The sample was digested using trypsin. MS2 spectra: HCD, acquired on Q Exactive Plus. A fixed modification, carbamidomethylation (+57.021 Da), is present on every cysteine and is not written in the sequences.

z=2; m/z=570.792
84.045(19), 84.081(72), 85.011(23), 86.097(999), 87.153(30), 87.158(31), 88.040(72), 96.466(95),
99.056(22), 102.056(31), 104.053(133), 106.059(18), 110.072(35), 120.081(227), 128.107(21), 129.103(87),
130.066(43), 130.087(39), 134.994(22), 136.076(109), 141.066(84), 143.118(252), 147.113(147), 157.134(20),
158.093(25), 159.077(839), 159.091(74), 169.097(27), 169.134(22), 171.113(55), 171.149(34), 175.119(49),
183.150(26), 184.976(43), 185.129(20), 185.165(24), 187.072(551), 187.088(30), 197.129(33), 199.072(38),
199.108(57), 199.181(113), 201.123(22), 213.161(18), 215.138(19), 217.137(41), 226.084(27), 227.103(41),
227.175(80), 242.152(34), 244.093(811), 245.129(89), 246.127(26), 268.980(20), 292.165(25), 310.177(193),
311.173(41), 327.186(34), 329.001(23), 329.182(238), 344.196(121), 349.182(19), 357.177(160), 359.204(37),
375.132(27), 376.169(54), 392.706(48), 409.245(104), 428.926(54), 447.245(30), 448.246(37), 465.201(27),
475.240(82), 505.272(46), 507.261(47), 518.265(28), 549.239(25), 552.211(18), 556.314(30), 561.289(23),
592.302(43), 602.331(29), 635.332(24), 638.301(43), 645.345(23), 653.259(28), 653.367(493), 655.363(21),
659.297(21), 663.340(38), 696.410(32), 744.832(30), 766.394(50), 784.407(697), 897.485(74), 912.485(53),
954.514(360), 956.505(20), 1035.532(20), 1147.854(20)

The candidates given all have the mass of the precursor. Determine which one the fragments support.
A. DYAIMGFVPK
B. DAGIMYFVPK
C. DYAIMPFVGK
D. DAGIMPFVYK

Best fit: D

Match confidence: firm, 99%
Annotated peaks:
- imm(L/I), 86.097
- a2+, 159.077
- b3+, 244.093
- y6+, 784.407
- b2+, 187.072
- y5+, 653.367
- y8+, 954.514
- int GI-CO, 143.118
- a4+, 329.182
- imm(F), 120.081
- y2+, 310.177
- b4+, 357.177
- y1+, 147.113
- imm(M), 104.053
- int PFV, 344.196
- imm(Y), 136.076
- y3+, 409.245
- int PF, 245.129
- y1-H2O+, 129.103
- int MPFV, 475.240
- y7+, 897.485
- a1+, 88.040
- imm(K-NH3), 84.081
- int GI, 171.113
- int MPF, 376.169
- y6++, 392.706
- int PFVY, 507.261
- y1-NH3+, 130.087
- y5++, 327.186
- int AGI, 242.152
- y4+, 556.314
- b3-H2O+, 226.084
- y2-H2O+, 292.165